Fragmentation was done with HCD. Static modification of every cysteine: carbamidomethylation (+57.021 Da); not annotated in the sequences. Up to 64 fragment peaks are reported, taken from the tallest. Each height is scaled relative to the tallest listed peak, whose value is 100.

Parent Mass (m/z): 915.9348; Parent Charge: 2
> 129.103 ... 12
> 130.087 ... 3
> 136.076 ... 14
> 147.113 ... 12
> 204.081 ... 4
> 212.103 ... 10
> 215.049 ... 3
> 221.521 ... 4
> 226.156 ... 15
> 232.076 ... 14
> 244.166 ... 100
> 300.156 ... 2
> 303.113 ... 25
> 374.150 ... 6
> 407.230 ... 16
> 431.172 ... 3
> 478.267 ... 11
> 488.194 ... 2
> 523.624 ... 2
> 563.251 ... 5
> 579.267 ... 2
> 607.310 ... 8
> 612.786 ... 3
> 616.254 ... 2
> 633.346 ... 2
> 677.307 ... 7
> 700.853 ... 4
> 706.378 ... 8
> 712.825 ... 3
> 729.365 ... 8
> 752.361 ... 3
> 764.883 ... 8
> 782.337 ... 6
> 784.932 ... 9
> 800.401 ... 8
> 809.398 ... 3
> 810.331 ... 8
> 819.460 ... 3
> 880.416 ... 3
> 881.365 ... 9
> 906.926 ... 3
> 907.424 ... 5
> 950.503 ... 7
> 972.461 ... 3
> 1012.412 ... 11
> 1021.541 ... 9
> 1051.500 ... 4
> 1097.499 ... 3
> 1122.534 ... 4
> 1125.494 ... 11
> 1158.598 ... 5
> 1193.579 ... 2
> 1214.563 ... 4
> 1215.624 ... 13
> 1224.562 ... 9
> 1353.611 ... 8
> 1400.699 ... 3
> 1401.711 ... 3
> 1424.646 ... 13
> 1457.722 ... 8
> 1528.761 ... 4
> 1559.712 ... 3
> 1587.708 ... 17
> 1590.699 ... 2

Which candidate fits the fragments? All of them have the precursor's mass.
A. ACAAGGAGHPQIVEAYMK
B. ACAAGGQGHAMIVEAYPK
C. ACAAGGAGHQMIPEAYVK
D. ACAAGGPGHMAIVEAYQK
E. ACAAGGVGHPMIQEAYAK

Option B. b and y ions matched to peaks: 16 for A, 37 for B, 23 for C, 15 for D and 15 for E.

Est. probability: 0.99
Explained peaks: [(244.166, "y2"), (303.113, "b3"), (1587.708, "b16"), (407.230, "y3"), (226.156, "y2-18"), (136.076, "Y immonium"), (232.076, "b2"), (1424.646, "b15"), (1215.624, "y11"), (147.113, "y1"), (129.103, "y1-18"), (478.267, "y4"), (1125.494, "b12"), (1012.412, "b11"), (1021.541, "y9"), (1224.562, "b13"), (881.365, "b10"), (729.365, "y14^2+"), (1353.611, "b14"), (764.883, "y15^2+"), (810.331, "b9"), (1457.722, "y14"), (706.378, "y6"), (800.401, "y16^2+"), (607.310, "y5"), (950.503, "y8"), (677.307, "b14^2+"), (374.150, "b4"), (782.337, "a9"), (563.251, "b12^2+"), (907.424, "precursor-17^2+"), (1158.598, "y10"), (204.081, "a2"), (1528.761, "y15"), (700.853, "y13^2+"), (1559.712, "a16"), (819.460, "y7"), (1401.711, "y13 iso1"), (712.825, "b15^2+"), (906.926, "precursor-18^2+"), (880.416, "y17^2+"), (1097.499, "a12"), (130.087, "y1-17"), (612.786, "b13^2+"), (1400.699, "y13"), (431.172, "b5"), (300.156, "internal-VEA"), (616.254, "b7"), (488.194, "b6")]